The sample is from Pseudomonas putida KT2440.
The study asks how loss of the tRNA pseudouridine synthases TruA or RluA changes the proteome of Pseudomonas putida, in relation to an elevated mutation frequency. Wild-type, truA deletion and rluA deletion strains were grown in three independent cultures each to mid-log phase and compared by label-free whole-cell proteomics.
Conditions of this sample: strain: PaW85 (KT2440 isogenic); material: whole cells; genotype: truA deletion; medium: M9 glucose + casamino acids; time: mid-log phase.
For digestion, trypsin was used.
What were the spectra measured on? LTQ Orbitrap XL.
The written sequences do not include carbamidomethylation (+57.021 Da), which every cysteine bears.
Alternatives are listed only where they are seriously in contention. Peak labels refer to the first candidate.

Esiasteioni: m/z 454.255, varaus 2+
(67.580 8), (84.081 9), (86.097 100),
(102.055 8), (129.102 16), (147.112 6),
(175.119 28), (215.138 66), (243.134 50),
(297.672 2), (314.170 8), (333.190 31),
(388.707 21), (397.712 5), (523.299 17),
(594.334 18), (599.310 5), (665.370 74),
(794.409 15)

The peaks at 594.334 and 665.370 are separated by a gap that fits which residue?
The gap equals 71.036 and corresponds to alanine (A), which has a residue mass of 71.037.

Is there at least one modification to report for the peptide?
No, none.

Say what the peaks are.
175.119 is y1; 523.299 is y4; 594.334 is y5; 297.672 is y5^2; 665.370 is y6; 333.190 is y6^2; 794.409 is y7; 397.712 is y7^2; 243.134 is b2; 314.170 is b3; 388.707 is y7-H2O^2; 215.138 is a2; 84.081 is K-NH3 immonium; 86.097 is L/I immonium; 102.055 is E immonium

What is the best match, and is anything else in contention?
  LEAAGYKR - 0.99

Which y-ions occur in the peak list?
y1, y4, y5, y6 and y7.

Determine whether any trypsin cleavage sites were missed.
1, C-terminal to K7.

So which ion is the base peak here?
m/z 86.097, ion L/I immonium, the immonium ion of leucine or isoleucine.

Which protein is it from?
Probable M18 family aminopeptidase 2 (apeB, Q88M44), residues 30 to 37.